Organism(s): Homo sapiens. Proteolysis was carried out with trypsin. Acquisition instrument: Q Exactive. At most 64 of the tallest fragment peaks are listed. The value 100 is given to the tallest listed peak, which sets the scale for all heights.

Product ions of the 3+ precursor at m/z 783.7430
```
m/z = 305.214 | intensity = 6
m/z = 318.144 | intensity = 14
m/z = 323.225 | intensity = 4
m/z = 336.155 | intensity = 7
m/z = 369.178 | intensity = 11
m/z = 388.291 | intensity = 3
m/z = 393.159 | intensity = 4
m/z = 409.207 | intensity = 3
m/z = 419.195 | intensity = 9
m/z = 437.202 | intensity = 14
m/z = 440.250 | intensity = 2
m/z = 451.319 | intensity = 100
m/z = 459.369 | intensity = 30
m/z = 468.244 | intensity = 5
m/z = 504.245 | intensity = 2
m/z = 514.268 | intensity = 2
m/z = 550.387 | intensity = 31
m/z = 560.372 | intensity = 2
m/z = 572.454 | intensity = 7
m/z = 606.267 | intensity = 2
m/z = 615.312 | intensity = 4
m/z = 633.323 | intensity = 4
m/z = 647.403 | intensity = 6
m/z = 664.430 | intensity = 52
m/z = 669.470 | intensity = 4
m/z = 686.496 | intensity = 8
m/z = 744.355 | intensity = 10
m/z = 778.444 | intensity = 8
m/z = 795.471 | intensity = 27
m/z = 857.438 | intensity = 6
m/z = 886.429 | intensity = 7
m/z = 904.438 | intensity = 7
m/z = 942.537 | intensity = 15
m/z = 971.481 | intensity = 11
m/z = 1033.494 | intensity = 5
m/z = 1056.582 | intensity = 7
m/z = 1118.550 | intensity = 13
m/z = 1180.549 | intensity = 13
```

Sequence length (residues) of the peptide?
18 amino acid residues.

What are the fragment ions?
451.319 y1; 664.430 y3; 550.387 y2; 795.471 y4; 942.537 y5; 318.144 b3-H2O; 437.202 b4; 1180.549 b11; 369.178 internal PVGD; 419.195 b4-H2O; 778.444 y4-NH3; 336.155 b3; 886.429 b9-H2O; 904.438 b9; 1056.582 y6; 647.403 y3-NH3; 305.214 whole tag; 1033.494 b10-H2O; 468.244 internal PVGDV; 615.312 b6-H2O; 393.159 internal NFM; 633.323 b6; 409.207 a4; 504.245 internal FELN

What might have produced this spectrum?
1. TSFTPVGDVFELNFMNVK(+304.21)	99%

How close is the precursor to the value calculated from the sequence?
The deviation from the calculated m/z of 783.7422 is +1.0 ppm.

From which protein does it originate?
Dolichyl-diphosphooligosaccharide--protein glycosyltransferase subunit 2 (RPN2, P04844), residues 323 to 340.

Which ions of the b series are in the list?
b3, b4, b6, b9 and b11.